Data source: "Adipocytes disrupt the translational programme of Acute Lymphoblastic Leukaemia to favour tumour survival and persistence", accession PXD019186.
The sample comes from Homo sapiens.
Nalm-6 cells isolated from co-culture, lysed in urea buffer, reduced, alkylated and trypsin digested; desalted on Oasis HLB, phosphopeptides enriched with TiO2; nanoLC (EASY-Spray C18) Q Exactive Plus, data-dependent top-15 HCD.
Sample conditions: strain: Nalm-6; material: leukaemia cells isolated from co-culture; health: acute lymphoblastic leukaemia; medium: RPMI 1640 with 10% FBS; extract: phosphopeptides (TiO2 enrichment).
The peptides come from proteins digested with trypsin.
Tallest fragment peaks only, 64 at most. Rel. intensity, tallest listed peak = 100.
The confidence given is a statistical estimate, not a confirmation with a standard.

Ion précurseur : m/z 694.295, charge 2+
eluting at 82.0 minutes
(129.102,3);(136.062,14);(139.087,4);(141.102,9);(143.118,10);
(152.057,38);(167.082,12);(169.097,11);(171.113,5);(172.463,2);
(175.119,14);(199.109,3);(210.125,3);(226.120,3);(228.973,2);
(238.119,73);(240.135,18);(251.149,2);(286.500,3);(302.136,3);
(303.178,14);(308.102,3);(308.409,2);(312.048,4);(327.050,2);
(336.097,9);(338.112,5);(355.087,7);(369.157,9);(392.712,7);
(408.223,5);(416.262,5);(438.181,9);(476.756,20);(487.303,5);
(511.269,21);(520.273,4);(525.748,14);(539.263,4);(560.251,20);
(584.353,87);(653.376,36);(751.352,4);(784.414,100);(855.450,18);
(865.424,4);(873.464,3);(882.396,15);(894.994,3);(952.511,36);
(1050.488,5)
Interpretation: GLS[Phospho]PAMS[Phospho]PALQR [firm, 99%]
Modified residues: phosphorylation on S3 and phosphorylation on S7; Formula: C52H92N16O22P2S; Calculated monoisotopic mass: 1386.5768 Da; Intensity explained: 67%; Bonds covered: 9 of 11; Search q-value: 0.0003; Source protein: Splicing factor ESS-2 homolog (ESS2, Q96DF8); Measured neutral mass: 1386.575 Da
What each peak is:
(129.102,3) [?];(136.062,14) [?];(139.087,4) [?];(141.102,9) [int(PA-CO)];(143.118,10) [a2+];
(152.057,38) [?];(167.082,12) [?];(169.097,11) [int(PA)];(171.113,5) [b2+];(172.463,2) [?];
(175.119,14) [y1+];(199.109,3) [?];(210.125,3) [?];(226.120,3) [?];(228.973,2) [?];
(238.119,73) [?];(240.135,18) [b3-H3PO4+];(251.149,2) [?];(286.500,3) [?];(302.136,3) [?];
(303.178,14) [y2+];(308.102,3) [?];(308.409,2) [?];(312.048,4) [?];(327.050,2) [?];
(336.097,9) [int(S[Phospho]PA)];(338.112,5) [b3+];(355.087,7) [?];(369.157,9) [?];(392.712,7) [y7-H3PO4++];
(408.223,5) [b5-H3PO4+];(416.262,5) [y3+];(438.181,9) [?];(476.756,20) [y9-H3PO4++];(487.303,5) [y4+];
(511.269,21) [?];(520.273,4) [?];(525.748,14) [y9++];(539.263,4) [b6-H3PO4+];(560.251,20) [y10-H3PO4++];
(584.353,87) [y5+];(653.376,36) [y6-H3PO4+];(751.352,4) [y6+];(784.414,100) [y7-H3PO4+];(855.450,18) [y8-H3PO4+];
(865.424,4) [?];(873.464,3) [?];(882.396,15) [y7+];(894.994,3) [?];(952.511,36) [y9-H3PO4+];
(1050.488,5) [y9+]